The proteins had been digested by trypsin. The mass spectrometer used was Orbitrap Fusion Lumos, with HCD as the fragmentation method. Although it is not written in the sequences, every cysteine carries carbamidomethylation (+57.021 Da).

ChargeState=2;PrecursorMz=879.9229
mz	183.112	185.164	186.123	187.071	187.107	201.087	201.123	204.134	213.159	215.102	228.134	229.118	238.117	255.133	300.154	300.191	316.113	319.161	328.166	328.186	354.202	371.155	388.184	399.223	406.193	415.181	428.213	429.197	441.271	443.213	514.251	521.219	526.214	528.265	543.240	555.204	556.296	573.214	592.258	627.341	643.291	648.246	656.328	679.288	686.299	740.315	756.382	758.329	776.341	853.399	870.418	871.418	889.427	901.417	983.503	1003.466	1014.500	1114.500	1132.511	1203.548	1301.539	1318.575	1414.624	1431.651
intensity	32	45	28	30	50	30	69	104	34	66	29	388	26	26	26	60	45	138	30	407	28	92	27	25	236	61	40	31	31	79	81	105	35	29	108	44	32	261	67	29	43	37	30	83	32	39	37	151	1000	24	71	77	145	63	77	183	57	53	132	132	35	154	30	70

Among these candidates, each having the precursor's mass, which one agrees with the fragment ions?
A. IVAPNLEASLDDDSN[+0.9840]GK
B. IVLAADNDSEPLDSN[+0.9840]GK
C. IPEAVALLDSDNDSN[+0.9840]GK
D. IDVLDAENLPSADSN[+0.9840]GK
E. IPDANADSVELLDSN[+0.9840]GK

D: IDVLDAENLPSADSN[+0.9840]GK.

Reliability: high, 99%
Peak identities:
- y2, 204.13
- y3, 319.16
- y4, 406.19
- y5, 521.22
- y6, 592.26
- y7, 679.29
- y8, 776.34
- y9, 889.43
- y10, 1003.47
- y11, 1132.51
- y12, 1203.55
- y13, 1318.58
- y14, 1431.65
- b2, 229.12
- b3, 328.19
- b4, 441.27
- b5, 556.30
- b7, 756.38
- b8, 870.42
- b9, 983.50
- y2-H2O, 186.12
- y2-NH3, 187.11
- y4-H2O, 388.18
- y8-H2O, 758.33
- y11-H2O, 1114.50
- y13-NH3, 1301.54
- y14-NH3, 1414.62
- b8-NH3, 853.40
- a2, 201.12
- a3, 300.19
- internal-VL-CO, 185.16
- internal-DA, 187.07
- internal-AE, 201.09
- internal-VL, 213.16
- internal-DV, 215.10
- internal-NL, 228.13
- internal-LDA, 300.15
- internal-DAE, 316.11
- internal-PSAD, 371.16
- internal-VLDA, 399.22
- internal-AENL, 428.21
- internal-LDAE, 429.20
- internal-DVLD, 443.21
- internal-PSADSN[+0.9840], 573.21
- b8 isotope, 871.42